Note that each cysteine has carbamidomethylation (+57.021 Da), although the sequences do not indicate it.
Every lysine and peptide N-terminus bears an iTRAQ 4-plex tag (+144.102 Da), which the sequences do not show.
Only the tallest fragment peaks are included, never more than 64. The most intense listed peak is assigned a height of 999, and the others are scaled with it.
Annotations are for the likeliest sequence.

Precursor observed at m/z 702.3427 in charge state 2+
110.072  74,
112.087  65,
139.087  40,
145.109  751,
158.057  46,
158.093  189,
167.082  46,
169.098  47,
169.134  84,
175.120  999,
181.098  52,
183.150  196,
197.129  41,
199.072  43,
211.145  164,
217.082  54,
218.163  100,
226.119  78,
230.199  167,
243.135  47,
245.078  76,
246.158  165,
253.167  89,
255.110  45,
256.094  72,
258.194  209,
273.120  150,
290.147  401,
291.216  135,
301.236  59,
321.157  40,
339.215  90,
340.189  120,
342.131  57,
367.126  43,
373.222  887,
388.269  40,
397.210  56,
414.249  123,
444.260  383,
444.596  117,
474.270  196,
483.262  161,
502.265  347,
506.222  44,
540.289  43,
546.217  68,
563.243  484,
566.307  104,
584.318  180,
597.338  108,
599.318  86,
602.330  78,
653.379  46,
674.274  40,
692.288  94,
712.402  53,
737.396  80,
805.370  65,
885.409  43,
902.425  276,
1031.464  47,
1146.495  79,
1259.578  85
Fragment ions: 175.120 y1, 290.147 y2, 506.222 y4, 563.243 y5, 692.288 y6, 805.370 y7, 902.425 y8, 1031.464 y9, 1146.495 y10, 258.194 b1, 373.222 b2, 502.265 b3, 599.318 b4, 712.402 b5, 158.093 y1-NH3, 273.120 y2-NH3, 546.217 y5-NH3, 674.274 y6-H2O, 230.199 a1, 474.270 a3, 183.150 internal PL-CO, 199.072 internal SE-H2O, 211.145 internal PL, 217.082 internal SE, 243.135 internal LE, 245.078 internal DE, 340.189 internal EPL, 342.131 internal DEP, 397.210 internal PLEG, 112.087 R-NH3 immonium, 145.109 intact tag
Rank 1: IDEPLEGSEDR - 99%
Modified residues: only the fixed ones; Precursor error: +0.8 ppm; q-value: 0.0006; From protein: Heterogeneous nuclear ribonucleoprotein K (HNRNPK, P61978); Residues: 423-433; Measured neutral mass: 1402.671 Da

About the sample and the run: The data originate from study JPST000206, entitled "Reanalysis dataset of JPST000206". Species sampled: Homo sapiens. The sample: strain: HCT116; material: cells; extract: IMAC phosphopeptide enrichment; itraq mix: metastatic clone (116, 117) and non-metastatic parent clone (114, 115). Protein cleavage by trypsin. Spectrometer: LTQ Orbitrap Velos.